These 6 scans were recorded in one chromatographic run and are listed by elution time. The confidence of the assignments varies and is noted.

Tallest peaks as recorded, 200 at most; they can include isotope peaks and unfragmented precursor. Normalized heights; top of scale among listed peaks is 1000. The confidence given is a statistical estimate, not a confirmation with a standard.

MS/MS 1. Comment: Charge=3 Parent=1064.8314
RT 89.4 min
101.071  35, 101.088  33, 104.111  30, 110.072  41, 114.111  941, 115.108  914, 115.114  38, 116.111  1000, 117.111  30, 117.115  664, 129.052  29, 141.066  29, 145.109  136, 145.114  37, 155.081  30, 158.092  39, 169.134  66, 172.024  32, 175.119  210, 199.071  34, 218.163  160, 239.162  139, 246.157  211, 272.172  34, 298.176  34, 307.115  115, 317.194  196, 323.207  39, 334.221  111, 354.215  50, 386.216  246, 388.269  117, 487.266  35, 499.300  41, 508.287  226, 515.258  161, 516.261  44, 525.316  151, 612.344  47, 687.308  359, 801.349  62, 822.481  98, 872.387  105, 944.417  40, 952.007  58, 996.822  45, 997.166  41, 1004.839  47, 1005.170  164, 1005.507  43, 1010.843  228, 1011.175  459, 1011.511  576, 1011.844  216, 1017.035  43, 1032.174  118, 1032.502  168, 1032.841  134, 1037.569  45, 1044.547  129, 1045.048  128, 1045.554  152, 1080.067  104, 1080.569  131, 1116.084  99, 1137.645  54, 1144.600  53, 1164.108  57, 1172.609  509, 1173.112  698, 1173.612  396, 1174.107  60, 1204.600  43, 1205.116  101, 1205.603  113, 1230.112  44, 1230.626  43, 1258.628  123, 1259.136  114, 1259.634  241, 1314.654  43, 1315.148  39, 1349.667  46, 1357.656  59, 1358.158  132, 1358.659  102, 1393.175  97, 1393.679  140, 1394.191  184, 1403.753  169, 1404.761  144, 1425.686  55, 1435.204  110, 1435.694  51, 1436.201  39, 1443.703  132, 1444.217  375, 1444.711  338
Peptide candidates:
* [+144.1021]-TAS[+79.9663]EGDGGAAGGAGTAGGRPM[+15.9949]SVAGSPLSPGPVR (good)
Theoretical neutral mass: 3191.4789 Da | Explained intensity: 57% | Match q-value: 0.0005
Assignments: 114.11 is tag reporter, 115.11 is tag reporter, 115.11 is tag reporter, 116.11 is tag reporter, 117.11 is tag reporter, 117.12 is tag reporter, 145.11 is whole tag, 158.09 is y1-NH3, 175.12 is y1, 218.16 is a1, 246.16 is b1, 298.18 is internal SPL, 317.19 is b2, 354.22 is y3-NH3, 386.22 is b3-H3PO4, 508.29 is y5-NH3, 515.26 is b4-H3PO4, 516.26 is b4-H3PO4 isotope, 525.32 is y5, 612.34 is y6, 687.31 is b6-H3PO4, 801.35 is b8-H3PO4, 822.48 is y8, 872.39 is b9-H3PO4, 1032.17 is precursor-H3PO4+++, 1032.50 is precursor-H3PO4+++ isotope, 1032.84 is precursor-H3PO4+++ 2nd isotope, 1037.57 is y11, 1172.61 is y28-CH4SO++, 1173.11 is y28-CH4SO++ isotope, 1173.61 is y28-CH4SO++ 2nd isotope, 1174.11 is y28-CH4SO++ 3rd isotope, 1204.60 is y28++, 1403.75 is y15-CH4SO, 1404.76 is y15-CH4SO isotope

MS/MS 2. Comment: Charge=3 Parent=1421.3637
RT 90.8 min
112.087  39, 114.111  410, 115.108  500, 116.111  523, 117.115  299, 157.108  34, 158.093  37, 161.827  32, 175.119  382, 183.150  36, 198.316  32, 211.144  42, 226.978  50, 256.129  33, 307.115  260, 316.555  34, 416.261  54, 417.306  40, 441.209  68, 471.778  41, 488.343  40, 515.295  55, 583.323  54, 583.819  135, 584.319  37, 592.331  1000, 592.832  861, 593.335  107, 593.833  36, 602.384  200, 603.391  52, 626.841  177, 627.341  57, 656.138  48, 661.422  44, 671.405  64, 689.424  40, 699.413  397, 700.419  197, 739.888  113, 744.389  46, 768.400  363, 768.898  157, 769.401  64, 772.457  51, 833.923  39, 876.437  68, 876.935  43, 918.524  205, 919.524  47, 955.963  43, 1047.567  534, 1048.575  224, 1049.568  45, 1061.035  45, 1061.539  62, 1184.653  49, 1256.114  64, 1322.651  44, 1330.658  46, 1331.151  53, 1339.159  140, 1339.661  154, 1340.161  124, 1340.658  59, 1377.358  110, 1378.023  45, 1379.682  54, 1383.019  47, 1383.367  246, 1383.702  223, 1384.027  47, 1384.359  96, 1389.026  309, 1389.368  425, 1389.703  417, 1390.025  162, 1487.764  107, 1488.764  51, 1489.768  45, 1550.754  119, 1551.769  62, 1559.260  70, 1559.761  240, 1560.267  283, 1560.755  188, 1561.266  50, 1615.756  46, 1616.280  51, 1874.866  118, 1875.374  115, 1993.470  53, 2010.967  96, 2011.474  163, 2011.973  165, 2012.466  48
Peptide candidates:
* [+144.1021]-K[+144.1021]ANSTQEPSQQPASSGASPLSASEGPES[+79.9663]PGSSRPSVAGLR (good)
Theoretical neutral mass: 4261.0492 Da | Explained intensity: 70%
Assignments: 112.09 is R-NH3 immonium, 114.11 is tag reporter, 115.11 is tag reporter, 116.11 is tag reporter, 117.12 is tag reporter, 157.11 is y1-H2O, 158.09 is y1-NH3, 175.12 is y1, 183.15 is internal PL-CO, 211.14 is internal PL, 256.13 is internal PAS, 416.26 is y4, 417.31 is b1, 441.21 is internal PSQQ, 471.78 is y9++, 488.34 is b2, 515.30 is y10++, 583.32 is y12-H2O++, 583.82 is y12-NH3++, 584.32 is y12-NH3++ isotope, 592.33 is y12++, 592.83 is y12++ isotope, 593.34 is y12++ 2nd isotope, 593.83 is y12++ 3rd isotope, 602.38 is b3, 603.39 is b3 isotope, 626.84 is y13-H3PO4++, 627.34 is y13-H3PO4++ isotope, 661.42 is a4, 671.41 is b4-H2O, 689.42 is b4, 699.41 is y7, 700.42 is y7 isotope, 739.89 is y15-H3PO4++, 744.39 is b11++, 768.40 is y16-H3PO4++, 768.90 is y16-H3PO4++ isotope, 769.40 is y16-H3PO4++ 2nd isotope, 772.46 is b5-H2O, 876.44 is y18-H3PO4++, 876.94 is y18-H3PO4++ isotope, 918.52 is b6, 919.52 is b6 isotope, 1047.57 is b7, 1048.58 is b7 isotope, 1339.16 is y29-H3PO4++, 1339.66 is y29-H3PO4++ isotope, 1340.16 is y29-H3PO4++ 2nd isotope, 1340.66 is y29-H3PO4++ 3rd isotope, 1487.76 is b11, 1488.76 is b11 isotope, 1489.77 is b11 2nd isotope, 1559.26 is y33-H3PO4++, 1559.76 is y33-H3PO4++ isotope, 1560.27 is y33-H3PO4++ 2nd isotope, 1560.76 is y33-H3PO4++ 3rd isotope, 1615.76 is y16-H2O

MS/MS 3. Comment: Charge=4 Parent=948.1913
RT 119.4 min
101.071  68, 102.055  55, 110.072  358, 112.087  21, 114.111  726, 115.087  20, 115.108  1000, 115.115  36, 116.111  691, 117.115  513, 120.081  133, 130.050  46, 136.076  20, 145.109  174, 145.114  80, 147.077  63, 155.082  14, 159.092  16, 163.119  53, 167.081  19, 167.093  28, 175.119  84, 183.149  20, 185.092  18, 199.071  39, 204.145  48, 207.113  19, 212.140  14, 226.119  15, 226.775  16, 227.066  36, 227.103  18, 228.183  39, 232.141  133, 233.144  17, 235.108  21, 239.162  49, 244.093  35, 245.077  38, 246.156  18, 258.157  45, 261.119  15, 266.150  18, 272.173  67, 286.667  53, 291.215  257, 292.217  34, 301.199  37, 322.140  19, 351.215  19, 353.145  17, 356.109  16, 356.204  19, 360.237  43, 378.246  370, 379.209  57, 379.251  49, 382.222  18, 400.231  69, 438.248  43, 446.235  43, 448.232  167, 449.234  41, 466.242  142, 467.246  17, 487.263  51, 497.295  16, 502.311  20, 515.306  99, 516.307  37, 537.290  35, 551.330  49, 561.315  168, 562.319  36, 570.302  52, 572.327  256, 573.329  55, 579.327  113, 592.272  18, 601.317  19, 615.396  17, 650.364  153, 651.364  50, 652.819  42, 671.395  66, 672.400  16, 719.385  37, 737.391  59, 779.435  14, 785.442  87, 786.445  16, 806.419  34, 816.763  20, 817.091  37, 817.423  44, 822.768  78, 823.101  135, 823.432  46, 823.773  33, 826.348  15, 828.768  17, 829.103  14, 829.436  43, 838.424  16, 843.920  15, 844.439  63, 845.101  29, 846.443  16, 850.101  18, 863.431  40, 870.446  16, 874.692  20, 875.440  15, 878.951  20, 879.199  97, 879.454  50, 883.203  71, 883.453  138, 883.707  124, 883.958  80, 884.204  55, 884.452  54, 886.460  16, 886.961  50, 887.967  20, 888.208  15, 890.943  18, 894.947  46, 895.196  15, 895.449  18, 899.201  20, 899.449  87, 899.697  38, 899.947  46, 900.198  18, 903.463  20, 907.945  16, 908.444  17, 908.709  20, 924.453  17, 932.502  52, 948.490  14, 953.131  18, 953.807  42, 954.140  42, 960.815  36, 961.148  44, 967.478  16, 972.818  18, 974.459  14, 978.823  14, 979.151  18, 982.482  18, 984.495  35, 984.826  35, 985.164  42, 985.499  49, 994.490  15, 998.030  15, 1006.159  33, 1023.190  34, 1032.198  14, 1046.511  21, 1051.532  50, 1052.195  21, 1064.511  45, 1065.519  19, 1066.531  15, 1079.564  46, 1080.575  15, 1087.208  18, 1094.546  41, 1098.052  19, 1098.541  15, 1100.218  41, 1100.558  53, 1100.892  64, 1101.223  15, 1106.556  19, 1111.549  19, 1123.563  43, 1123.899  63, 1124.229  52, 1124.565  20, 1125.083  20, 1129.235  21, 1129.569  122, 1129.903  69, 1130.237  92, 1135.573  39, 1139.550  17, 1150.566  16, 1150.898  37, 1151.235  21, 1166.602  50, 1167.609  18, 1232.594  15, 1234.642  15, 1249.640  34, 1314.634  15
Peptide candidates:
* [+144.1021]-SFSLASSGNS[+79.9663]PIS[+79.9663]QRRPSQNAM[+15.9949]SFFNVGHSK[+144.1021] (speculative)
* [+144.1021]-SFSLASSGNS[+79.9663]PISQRRPS[+79.9663]QNAM[+15.9949]SFFNVGHSK[+144.1021] (speculative)
* [+144.1021]-SFSLASS[+79.9663]GNSPIS[+79.9663]QRRPSQNAM[+15.9949]SFFNVGHSK[+144.1021] (speculative)
* [+144.1021]-SFSLASS[+79.9663]GNSPISQRRPS[+79.9663]QNAM[+15.9949]SFFNVGHSK[+144.1021] (speculative)
Assignments, assuming the first: 101.07 is Q immonium, 110.07 is H immonium, 112.09 is R-NH3 immonium, 114.11 is tag reporter, 115.11 is tag reporter, 115.12 is tag reporter, 116.11 is tag reporter, 117.12 is tag reporter, 120.08 is F immonium, 145.11 is whole tag, 167.08 is internal PS-H2O, 185.09 is internal PS, 204.15 is a1, 207.11 is internal FS-CO, 232.14 is b1, 233.14 is b1 isotope, 235.11 is internal FS, 258.16 is y3++, 286.67 is y4++, 291.22 is y1, 292.22 is y1 isotope, 351.22 is a2, 360.24 is y2-H2O, 378.25 is y2, 379.21 is b2, 379.25 is y2 isotope, 438.25 is a3, 448.23 is b3-H2O, 449.23 is b3-H2O isotope, 466.24 is b3, 467.25 is b3 isotope, 497.30 is y3-H2O, 515.31 is y3, 516.31 is y3 isotope, 551.33 is a4, 561.32 is b4-H2O, 562.32 is b4-H2O isotope, 572.33 is y4, 573.33 is y4 isotope, 579.33 is b4, 650.36 is b5, 651.36 is b5 isotope, 671.40 is y5, 672.40 is y5 isotope, 719.39 is b6-H2O, 737.39 is b6, 785.44 is y6, 786.45 is y6 isotope, 806.42 is b7-H2O, 863.43 is b8-H2O, 932.50 is y7, 1064.51 is b10-H3PO4, 1065.52 is b10-H3PO4 isotope, 1066.53 is b10-H3PO4 2nd isotope, 1079.56 is y8, 1080.58 is y8 isotope, 1166.60 is y9, 1167.61 is y9 isotope, 1249.64 is y10-CH4SO, 1314.63 is y21++

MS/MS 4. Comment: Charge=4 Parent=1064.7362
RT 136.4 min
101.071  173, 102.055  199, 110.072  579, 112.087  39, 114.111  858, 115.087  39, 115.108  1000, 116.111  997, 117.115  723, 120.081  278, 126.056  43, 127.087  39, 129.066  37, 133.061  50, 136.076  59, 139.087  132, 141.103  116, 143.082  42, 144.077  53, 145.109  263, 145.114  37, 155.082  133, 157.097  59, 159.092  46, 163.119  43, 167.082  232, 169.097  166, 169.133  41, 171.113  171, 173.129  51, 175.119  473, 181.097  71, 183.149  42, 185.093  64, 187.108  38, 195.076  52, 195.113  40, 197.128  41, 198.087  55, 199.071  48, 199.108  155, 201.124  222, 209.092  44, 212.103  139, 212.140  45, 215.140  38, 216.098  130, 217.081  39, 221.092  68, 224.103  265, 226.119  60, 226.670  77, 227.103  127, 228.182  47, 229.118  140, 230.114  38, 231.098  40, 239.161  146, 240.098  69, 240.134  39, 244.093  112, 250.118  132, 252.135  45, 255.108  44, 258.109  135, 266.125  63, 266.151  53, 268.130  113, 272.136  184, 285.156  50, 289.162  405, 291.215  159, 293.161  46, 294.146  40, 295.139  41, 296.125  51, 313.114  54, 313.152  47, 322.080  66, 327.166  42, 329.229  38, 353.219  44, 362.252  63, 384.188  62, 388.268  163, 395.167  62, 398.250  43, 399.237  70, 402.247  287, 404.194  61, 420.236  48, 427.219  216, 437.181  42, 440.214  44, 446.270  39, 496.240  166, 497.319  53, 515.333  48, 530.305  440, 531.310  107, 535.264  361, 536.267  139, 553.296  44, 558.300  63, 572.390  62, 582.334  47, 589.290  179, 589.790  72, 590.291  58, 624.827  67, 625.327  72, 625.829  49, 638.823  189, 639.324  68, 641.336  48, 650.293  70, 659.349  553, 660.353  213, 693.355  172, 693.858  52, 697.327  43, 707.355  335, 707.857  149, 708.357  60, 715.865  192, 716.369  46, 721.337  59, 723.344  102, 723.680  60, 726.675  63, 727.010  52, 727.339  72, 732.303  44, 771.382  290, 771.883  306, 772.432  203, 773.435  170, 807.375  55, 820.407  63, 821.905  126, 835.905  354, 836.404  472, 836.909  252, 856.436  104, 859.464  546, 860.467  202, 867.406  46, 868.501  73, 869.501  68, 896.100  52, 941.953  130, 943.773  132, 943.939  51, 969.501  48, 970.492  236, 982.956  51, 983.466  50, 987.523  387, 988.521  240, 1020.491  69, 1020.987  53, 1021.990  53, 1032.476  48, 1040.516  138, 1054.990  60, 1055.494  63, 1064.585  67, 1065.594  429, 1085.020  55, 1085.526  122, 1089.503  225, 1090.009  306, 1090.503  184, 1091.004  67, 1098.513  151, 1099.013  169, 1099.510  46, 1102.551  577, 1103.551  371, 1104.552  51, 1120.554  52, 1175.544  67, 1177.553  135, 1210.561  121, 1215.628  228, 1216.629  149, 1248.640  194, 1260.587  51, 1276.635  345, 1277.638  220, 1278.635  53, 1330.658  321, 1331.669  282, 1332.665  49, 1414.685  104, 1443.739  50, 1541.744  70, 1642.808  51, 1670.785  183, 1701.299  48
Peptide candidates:
* [+144.1021]-FQDDRVTNGVHQEPNTGSS[+79.9663]PGS[+79.9663]PTLDIDQSIEQLNR (tentative)
* [+144.1021]-FQDDRVTNGVHQEPNTGS[+79.9663]SPGS[+79.9663]PTLDIDQSIEQLNR (speculative)
* [+144.1021]-FQDDRVTNGVHQEPNTGSS[+79.9663]PGSPT[+79.9663]LDIDQSIEQLNR (speculative)
Assignments, assuming the first: 101.07 is Q immonium, 102.06 is E immonium, 110.07 is H immonium, 112.09 is R-NH3 immonium, 114.11 is tag reporter, 115.11 is tag reporter, 116.11 is tag reporter, 117.12 is tag reporter, 120.08 is F immonium, 127.09 is internal PG-CO, 145.11 is whole tag, 155.08 is internal PG, 157.10 is internal GV, 171.11 is internal PT-CO, 173.13 is internal VT-CO, 175.12 is y1, 181.10 is internal PT-H2O, 197.13 is internal TL-H2O, 198.09 is internal TN-H2O, 199.11 is internal PT, 201.12 is internal VT, 209.09 is internal EP-H2O, 212.10 is internal PN, 215.14 is internal TL, 216.10 is internal TN, 227.10 is internal EP, 229.12 is internal LD, 230.11 is internal QE-CO, 240.10 is internal QE-H2O, 244.09 is internal QD, 258.11 is internal QE, 266.13 is internal HQ, 272.14 is y2-NH3, 289.16 is y2, 295.14 is internal PNT-H2O, 313.15 is internal PNT, 322.08 is internal S[+79.9663]PG, 395.17 is internal HQE, 402.25 is y3, 420.24 is b2, 427.22 is internal PTLD, 530.31 is y4, 531.31 is y4 isotope, 535.26 is b3, 536.27 is b3 isotope, 589.29 is b9++, 589.79 is b9++ isotope, 590.29 is b9++ 2nd isotope, 638.82 is b10++, 639.32 is b10++ isotope, 641.34 is y5-H2O, 650.29 is b4, 659.35 is y5, 660.35 is y5 isotope, 707.36 is b11++, 707.86 is b11++ isotope, 708.36 is b11++ 2nd isotope, 771.38 is b12++, 771.88 is b12++ isotope, 772.43 is y6, 773.44 is y6 isotope, 835.91 is b13++, 836.40 is b13++ isotope, 836.91 is b13++ 2nd isotope, 859.46 is y7, 860.47 is y7 isotope, 970.49 is y8-NH3, 987.52 is y8, 988.52 is y8 isotope, 1020.49 is b17++, 1020.99 is b17++ isotope, 1054.99 is b18-H2O++, 1055.49 is b18-H2O++ isotope, 1085.53 is y9-NH3, 1098.51 is b19-H3PO4++, 1099.01 is b19-H3PO4++ isotope, 1099.51 is b19-H3PO4++ 2nd isotope, 1102.55 is y9, 1103.55 is y9 isotope, 1104.55 is y9 2nd isotope, 1120.55 is b8, 1175.54 is b21-H3PO4++, 1215.63 is y10, 1216.63 is y10 isotope, 1248.64 is a10, 1276.64 is b10, 1277.64 is b10 isotope, 1278.64 is b10 2nd isotope, 1330.66 is y11, 1331.67 is y11 isotope, 1332.67 is y11 2nd isotope, 1443.74 is y12

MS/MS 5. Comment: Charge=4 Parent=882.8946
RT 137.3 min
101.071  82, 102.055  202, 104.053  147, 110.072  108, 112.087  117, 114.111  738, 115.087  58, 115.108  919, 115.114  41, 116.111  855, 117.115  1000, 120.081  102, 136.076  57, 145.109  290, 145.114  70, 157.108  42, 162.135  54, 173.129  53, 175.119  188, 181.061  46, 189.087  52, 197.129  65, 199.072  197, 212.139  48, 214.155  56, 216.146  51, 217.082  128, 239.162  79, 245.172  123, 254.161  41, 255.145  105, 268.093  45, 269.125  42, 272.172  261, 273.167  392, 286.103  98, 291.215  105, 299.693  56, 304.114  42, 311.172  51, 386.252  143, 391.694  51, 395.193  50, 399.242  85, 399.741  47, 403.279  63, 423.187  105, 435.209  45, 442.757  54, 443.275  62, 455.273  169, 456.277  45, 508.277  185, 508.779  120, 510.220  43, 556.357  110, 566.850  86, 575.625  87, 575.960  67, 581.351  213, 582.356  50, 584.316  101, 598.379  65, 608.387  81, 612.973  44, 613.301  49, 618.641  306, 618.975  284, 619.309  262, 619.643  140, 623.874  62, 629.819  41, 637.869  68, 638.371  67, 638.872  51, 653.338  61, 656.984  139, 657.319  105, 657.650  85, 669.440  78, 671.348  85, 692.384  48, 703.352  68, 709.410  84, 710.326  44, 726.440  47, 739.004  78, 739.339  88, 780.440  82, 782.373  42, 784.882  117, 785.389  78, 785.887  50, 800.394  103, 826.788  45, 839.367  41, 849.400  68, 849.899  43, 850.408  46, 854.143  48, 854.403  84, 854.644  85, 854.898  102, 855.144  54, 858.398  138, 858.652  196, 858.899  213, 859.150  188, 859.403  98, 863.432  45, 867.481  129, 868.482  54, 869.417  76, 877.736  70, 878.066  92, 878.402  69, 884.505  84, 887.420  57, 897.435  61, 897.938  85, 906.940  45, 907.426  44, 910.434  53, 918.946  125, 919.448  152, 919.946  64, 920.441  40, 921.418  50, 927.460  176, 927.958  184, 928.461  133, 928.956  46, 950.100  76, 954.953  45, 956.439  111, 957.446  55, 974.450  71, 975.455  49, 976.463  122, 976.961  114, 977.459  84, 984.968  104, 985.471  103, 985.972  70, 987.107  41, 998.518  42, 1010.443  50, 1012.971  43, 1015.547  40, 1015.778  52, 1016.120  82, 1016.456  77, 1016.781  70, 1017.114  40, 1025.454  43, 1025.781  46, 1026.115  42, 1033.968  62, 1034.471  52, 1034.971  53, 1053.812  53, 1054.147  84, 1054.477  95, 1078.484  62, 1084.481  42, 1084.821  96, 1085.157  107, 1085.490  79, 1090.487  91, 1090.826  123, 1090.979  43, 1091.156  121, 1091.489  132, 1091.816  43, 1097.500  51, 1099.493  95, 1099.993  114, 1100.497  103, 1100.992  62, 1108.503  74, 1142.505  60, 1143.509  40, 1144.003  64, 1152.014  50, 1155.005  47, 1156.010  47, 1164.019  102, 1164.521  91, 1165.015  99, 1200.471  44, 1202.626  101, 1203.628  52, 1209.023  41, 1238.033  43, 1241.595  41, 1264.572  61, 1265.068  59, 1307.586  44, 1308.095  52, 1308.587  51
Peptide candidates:
* [+144.1021]-QLS[+79.9663]ESESSLEMDDERYFNEMSAQGLRPR (good)
* [+144.1021]-QLSES[+79.9663]ESSLEMDDERYFNEMSAQGLRPR (speculative)
Theoretical neutral mass: 3527.5456 Da | Explained intensity: 69% | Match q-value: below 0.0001
Assignments, assuming the first: 101.07 is Q immonium, 102.06 is E immonium, 104.05 is M immonium, 112.09 is R-NH3 immonium, 114.11 is tag reporter, 115.11 is tag reporter, 115.11 is tag reporter, 116.11 is tag reporter, 117.12 is tag reporter, 120.08 is F immonium, 136.08 is Y immonium, 145.11 is whole tag, 157.11 is y1-H2O, 175.12 is y1, 189.09 is internal ES-CO, 199.07 is internal ES-H2O, 217.08 is internal ES, 245.17 is a1, 254.16 is y2-H2O, 255.15 is y2-NH3, 272.17 is y2, 273.17 is b1, 286.10 is internal SES-H2O, 299.69 is y5++, 304.11 is internal SES, 386.25 is b2, 399.24 is y7++, 399.74 is y7++ isotope, 442.76 is y8++, 455.27 is b3-H3PO4, 456.28 is b3-H3PO4 isotope, 508.28 is y9++, 508.78 is y9++ isotope, 575.63 is y14+++, 575.96 is y14+++ isotope, 581.35 is y5-NH3, 582.36 is y5-NH3 isotope, 584.32 is b4-H3PO4, 598.38 is y5, 618.64 is y15+++, 618.98 is y15+++ isotope, 619.31 is y15+++ 2nd isotope, 619.64 is y15+++ 3rd isotope, 629.82 is y11++, 656.98 is y16+++, 657.32 is y16+++ isotope, 657.65 is y16+++ 2nd isotope, 671.35 is b5-H3PO4, 703.35 is y12++, 709.41 is y6-NH3, 726.44 is y6, 739.00 is y18+++, 739.34 is y18+++ isotope, 780.44 is y7-NH3, 784.88 is y13++, 785.39 is y13++ isotope, 785.89 is y13++ 2nd isotope, 800.39 is b6-H3PO4, 858.40 is precursor-H3PO4++++, 858.65 is precursor-H3PO4++++ isotope, 858.90 is precursor-H3PO4++++ 2nd isotope, 859.15 is precursor-H3PO4++++ 3rd isotope, 867.48 is y8-NH3, 868.48 is y8-NH3 isotope, 877.74 is y22+++, 878.07 is y22+++ isotope, 878.40 is y22+++ 2nd isotope, 884.51 is y8, 887.42 is b7-H3PO4, 918.95 is y15-NH3++, 919.45 is y15-NH3++ isotope, 919.95 is y15-NH3++ 2nd isotope, 920.44 is y15-NH3++ 3rd isotope, 927.46 is y15++, 927.96 is y15++ isotope, 928.46 is y15++ 2nd isotope, 928.96 is y15++ 3rd isotope, 974.45 is b8-H3PO4, 975.46 is b8-H3PO4 isotope, 976.46 is y16-NH3++, 976.96 is y16-NH3++ isotope, 977.46 is y16-NH3++ 2nd isotope, 984.97 is y16++, 985.47 is y16++ isotope, 985.97 is y16++ 2nd isotope, 998.52 is y9-NH3, 1015.55 is y9, 1033.97 is y17-NH3++, 1034.47 is y17-NH3++ isotope, 1034.97 is y17-NH3++ 2nd isotope, 1099.49 is y18-NH3++, 1099.99 is y18-NH3++ isotope, 1100.50 is y18-NH3++ 2nd isotope, 1100.99 is y18-NH3++ 3rd isotope, 1144.00 is b18-H3PO4++, 1164.02 is y19-NH3++, 1164.52 is y19-NH3++ isotope, 1165.02 is y19-NH3++ 2nd isotope, 1241.60 is y11-NH3, 1307.59 is y22-NH3++, 1308.10 is y22-NH3++ isotope, 1308.59 is y22-NH3++ 2nd isotope

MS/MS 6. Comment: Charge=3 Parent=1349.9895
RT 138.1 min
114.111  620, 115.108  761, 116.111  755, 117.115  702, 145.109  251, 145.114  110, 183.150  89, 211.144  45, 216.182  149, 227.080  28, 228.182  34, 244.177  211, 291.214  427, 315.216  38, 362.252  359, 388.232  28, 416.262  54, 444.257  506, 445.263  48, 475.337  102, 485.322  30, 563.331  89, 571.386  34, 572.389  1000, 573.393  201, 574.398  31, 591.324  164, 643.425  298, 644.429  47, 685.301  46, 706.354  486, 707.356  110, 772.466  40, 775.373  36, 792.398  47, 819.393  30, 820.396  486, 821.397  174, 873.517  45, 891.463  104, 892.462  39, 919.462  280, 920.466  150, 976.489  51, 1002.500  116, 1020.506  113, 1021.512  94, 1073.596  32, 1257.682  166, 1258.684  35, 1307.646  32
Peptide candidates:
* [+144.1021]-VAEFNNVTPLSEEEVTSVK[+144.1021]DM[+15.9949]S[+79.9663]PSAETEAPLAK[+144.1021] (tentative)
* [+144.1021]-VAEFNNVT[+79.9663]PLSEEEVTSVK[+144.1021]DM[+15.9949]SPSAETEAPLAK[+144.1021] (speculative)
* [+144.1021]-VAEFNNVTPLS[+79.9663]EEEVTSVK[+144.1021]DM[+15.9949]SPSAETEAPLAK[+144.1021] (speculative)
* [+144.1021]-VAEFNNVTPLSEEEVTS[+79.9663]VK[+144.1021]DM[+15.9949]SPSAETEAPLAK[+144.1021] (speculative)
Assignments, assuming the first: 114.11 is tag reporter, 115.11 is tag reporter, 116.11 is tag reporter, 117.12 is tag reporter, 145.11 is whole tag, 183.15 is internal PL-CO, 211.14 is internal PL, 216.18 is a1, 244.18 is b1, 291.21 is y1, 315.22 is b2, 362.25 is y2, 388.23 is internal K[+144.1021]D, 416.26 is a3, 444.26 is b3, 445.26 is b3 isotope, 475.34 is y3, 563.33 is a4, 572.39 is y4, 573.39 is y4 isotope, 574.40 is y4 2nd isotope, 591.32 is b4, 643.43 is y5, 644.43 is y5 isotope, 685.30 is internal PLSEEE, 772.47 is y6, 873.52 is y7, 1002.50 is b8-NH3, 1020.51 is y16-H2O++, 1073.60 is y9, 1257.68 is y11, 1258.68 is y11 isotope

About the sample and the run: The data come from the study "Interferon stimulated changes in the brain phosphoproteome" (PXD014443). The material is from Mus musculus. Sample details: material: primary astrocytes; extract: singly phosphorylated peptides; fraction: 2. The protein sample was treated with trypsin for digestion. Instrument | Q Exactive.